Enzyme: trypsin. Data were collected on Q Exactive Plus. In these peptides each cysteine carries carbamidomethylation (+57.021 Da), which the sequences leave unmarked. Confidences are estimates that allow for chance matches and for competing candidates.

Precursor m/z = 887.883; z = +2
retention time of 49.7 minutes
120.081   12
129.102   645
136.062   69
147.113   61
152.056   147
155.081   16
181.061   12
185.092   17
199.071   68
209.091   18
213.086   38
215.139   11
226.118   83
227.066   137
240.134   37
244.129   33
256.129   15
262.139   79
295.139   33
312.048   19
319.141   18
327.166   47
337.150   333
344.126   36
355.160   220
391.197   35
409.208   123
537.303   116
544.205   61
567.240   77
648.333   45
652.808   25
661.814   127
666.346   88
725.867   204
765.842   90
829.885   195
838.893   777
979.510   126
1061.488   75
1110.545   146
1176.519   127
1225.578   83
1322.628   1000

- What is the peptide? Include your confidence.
  (ac)-S(ph)DKPDMAEIEKFDK
Chance of being right: 99%

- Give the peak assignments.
  120.081 [imm(F)] | 129.102 [y1-H2O] | 147.113 [y1] | 185.092 [int(PD-CO)] | 213.086 [int(PD)] | 227.066 [b2-H3PO4] | 244.129 [y2-H2O] | 262.139 [y2] | 344.126 [int(PDM)] | 355.160 [b3-H3PO4] | 391.197 [y3-H2O] | 409.208 [y3] | 537.303 [y4] | 544.205 [int(PDMAE)] | 567.240 [b5-H3PO4] | 648.333 [y5-H2O] | 652.808 [y11-H2O++] | 661.814 [y11++] | 666.346 [y5] | 725.867 [y12++] | 765.842 [b13-H3PO4++] | 838.893 [p-H3PO4++] | 979.510 [y8] | 1110.545 [y9] | 1225.578 [y10] | 1322.628 [y11]

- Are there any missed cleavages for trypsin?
  1 (after K11).